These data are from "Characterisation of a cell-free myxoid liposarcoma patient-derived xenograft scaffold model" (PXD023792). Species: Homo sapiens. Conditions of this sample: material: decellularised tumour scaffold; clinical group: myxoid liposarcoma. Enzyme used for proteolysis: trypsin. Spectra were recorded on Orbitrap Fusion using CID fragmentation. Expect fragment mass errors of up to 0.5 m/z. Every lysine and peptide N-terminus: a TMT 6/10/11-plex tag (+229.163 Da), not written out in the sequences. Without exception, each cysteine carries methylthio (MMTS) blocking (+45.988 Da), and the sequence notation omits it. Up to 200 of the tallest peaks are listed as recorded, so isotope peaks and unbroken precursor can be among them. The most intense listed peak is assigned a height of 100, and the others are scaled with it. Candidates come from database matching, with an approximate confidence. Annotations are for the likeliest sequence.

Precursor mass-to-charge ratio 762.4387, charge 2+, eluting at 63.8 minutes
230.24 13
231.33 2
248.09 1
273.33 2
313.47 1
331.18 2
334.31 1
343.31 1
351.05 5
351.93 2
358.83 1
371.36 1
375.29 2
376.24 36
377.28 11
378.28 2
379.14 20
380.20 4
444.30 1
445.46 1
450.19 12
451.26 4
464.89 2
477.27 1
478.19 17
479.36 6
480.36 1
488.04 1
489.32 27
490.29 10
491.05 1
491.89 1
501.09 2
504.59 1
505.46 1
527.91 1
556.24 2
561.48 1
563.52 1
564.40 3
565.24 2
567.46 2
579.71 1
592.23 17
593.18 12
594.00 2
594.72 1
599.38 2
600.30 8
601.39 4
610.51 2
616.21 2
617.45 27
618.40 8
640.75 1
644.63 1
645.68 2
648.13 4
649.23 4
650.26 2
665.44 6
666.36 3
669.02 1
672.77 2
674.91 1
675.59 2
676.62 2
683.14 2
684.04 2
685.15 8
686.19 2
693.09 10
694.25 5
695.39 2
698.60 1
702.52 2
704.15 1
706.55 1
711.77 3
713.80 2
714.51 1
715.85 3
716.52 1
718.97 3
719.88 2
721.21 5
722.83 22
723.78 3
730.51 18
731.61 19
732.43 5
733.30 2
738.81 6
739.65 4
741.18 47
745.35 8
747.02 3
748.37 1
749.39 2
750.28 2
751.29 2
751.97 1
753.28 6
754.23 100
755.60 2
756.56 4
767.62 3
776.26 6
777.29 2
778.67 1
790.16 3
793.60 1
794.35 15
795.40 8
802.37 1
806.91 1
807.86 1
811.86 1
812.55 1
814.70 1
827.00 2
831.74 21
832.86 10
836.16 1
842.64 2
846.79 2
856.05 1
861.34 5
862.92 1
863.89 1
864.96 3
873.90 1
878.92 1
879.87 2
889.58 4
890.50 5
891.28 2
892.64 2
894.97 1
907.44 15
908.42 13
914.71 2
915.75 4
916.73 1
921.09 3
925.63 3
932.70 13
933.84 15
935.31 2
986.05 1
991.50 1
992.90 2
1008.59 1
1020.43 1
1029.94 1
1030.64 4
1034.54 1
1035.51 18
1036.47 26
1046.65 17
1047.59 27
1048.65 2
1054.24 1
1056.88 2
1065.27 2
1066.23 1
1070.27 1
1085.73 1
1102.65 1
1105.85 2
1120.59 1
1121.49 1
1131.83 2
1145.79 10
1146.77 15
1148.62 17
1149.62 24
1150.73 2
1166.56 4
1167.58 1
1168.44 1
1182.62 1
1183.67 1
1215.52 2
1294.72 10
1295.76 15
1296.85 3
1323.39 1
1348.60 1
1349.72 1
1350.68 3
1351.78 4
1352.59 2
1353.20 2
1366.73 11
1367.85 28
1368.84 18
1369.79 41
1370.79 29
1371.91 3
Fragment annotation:
376.24 → y1 +K
489.32 → y2 +I
617.45 → y3 +Q
730.51 → y4 +L
932.70 → y6 +TT
1046.65 → y7 +N
1145.79 → y8 +V
379.14 → b1 +C
478.19 → b2 +V
592.23 → b3 +N
794.35 → b5 +TT
907.44 → b6 +L
1035.51 → b7 +Q
1148.62 → b8 +I
600.30 → y3-NH3
776.26 → b5-H2O
890.50 → b6-NH3
450.19 → a2
754.23 → precursor-NH3++
377.28 → y1 iso1
380.20 → b1 iso1
479.36 → b2 iso1
490.29 → y2 iso1
601.39 → y3-NH3 iso1
618.40 → y3 iso1
795.40 → b5 iso1
Likeliest peptide: CVNTTLQIK (confidence 99%)
Mods: only the fixed ones | Formula: C60[13C]8H120N14[15N]2O18S2 | Calculated mass: 1522.8617 Da | Bonds covered: 7 of 8 | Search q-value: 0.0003 | Protein: Adenylyl cyclase-associated protein 1 (CAP1, Q01518) | Position in protein: 356-364 | Observed mass: 1522.863 Da | Order not shown by the fragments: none